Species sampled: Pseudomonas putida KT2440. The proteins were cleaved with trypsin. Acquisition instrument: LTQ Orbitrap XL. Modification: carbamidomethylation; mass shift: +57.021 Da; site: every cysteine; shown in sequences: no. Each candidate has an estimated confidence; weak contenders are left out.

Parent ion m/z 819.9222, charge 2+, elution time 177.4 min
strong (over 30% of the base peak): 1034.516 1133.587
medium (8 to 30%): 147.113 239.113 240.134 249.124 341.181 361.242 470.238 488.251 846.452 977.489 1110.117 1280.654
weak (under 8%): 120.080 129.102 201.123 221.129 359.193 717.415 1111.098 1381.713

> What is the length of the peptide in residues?
15 amino acid residues.

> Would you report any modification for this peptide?
Modifications to report: none.

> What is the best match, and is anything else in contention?
GTVTFVGMEENITIK [very strong, 99%]

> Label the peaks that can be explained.
120.080 -> Imm-F, 129.102 -> y1-H2O, 147.113 -> y1, 201.123 -> internal TV, 221.129 -> internal TF-CO, 240.134 -> b3-H2O, 249.124 -> internal TF, 341.181 -> b4-H2O, 359.193 -> b4, 361.242 -> y3, 488.251 -> b5-H2O, 717.415 -> y6, 846.452 -> y7, 977.489 -> y8, 1034.516 -> y9, 1133.587 -> y10, 1280.654 -> y11, 1381.713 -> y12

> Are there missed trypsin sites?
No, none.

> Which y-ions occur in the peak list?
y1, y3, y6, y7, y8, y9, y10, y11 and y12.